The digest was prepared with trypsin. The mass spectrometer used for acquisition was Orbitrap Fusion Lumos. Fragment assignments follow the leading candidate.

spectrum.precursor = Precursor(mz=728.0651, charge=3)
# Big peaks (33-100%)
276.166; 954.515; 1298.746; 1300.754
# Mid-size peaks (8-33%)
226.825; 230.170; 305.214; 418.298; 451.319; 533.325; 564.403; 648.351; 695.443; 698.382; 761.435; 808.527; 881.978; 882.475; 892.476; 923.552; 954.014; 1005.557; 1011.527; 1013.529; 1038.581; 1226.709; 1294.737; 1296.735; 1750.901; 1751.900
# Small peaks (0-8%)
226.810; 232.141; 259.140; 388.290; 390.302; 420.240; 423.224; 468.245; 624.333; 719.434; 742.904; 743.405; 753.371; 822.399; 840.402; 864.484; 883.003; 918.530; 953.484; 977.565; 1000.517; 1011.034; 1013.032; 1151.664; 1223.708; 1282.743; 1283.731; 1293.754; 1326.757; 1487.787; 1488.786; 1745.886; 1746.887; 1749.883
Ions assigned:
m/z 259.140: y2-NH3
m/z 276.166: y2
m/z 305.214: intact tag
m/z 420.240: b1
m/z 423.224: int. PPID
m/z 624.333: b3
m/z 698.382: y6
m/z 742.904: b10²⁺
m/z 743.405: b10²⁺ isotope
m/z 753.371: b4
m/z 822.399: b5-H2O
m/z 840.402: b5
m/z 881.978: y15²⁺
m/z 882.475: y15²⁺ isotope
m/z 953.484: b6
m/z 954.014: b14²⁺
m/z 954.515: b14²⁺ isotope
m/z 1000.517: y8-NH3
Peptide candidates:
#1 [+304.2071]-DFGESLLVYRPPIDTR: 90%
Modified residues: a TMTpro tag on the N-terminus | Molecular formula: C93[13C]7H157N23[15N]2O29 | Share of listed intensity explained: 33% | Backbone bonds with an ion: 7 of 15 | Observed mass: 2181.173 Da | Residues the ladder does not order: F2-G3, L7-R10, P11-D14, T15-R16